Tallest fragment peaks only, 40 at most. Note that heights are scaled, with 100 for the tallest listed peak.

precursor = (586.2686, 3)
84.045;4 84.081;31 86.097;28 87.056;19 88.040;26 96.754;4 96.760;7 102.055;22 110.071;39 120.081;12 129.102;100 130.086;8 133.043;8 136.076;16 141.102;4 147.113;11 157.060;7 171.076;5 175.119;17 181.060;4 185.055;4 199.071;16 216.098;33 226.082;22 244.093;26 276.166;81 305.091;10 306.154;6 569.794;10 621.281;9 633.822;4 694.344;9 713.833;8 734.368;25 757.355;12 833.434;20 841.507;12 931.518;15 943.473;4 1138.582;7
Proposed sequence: NESC(cam)GAPAHVITEDTR
Confidence: 99%
Error: -0.4 ppm
Explained intensity: 62%
Bonds covered: 9 of 15
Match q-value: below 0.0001
Stretches of unproven order: N1-E2, G5-A6, P7-H9, T12-D14
Assigned peaks: 84.045 (immonium E-H2O), 86.097 (immonium L/I), 87.056 (a1), 88.040 (immonium D), 102.055 (immonium E), 110.071 (immonium H), 133.043 (immonium C(cam)), 175.119 (y1), 216.098 (a2), 226.082 (b2-H2O), 244.093 (b2), 276.166 (y2), 305.091 (int(SC(cam)G)), 306.154 (int(PAH)), 569.794 (y10 2+), 621.281 (y5), 633.822 (y12 2+), 713.833 (y13 2+), 734.368 (y6), 757.355 (y14 2+), 833.434 (y7), 1138.582 (y10)

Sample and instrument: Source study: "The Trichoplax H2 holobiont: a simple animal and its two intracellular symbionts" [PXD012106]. Sample organism: Trichoplax sp. H2. The sample: material: whole animals. Protein cleavage by trypsin. Peptides were fragmented with HCD and the spectra were recorded on Q Exactive.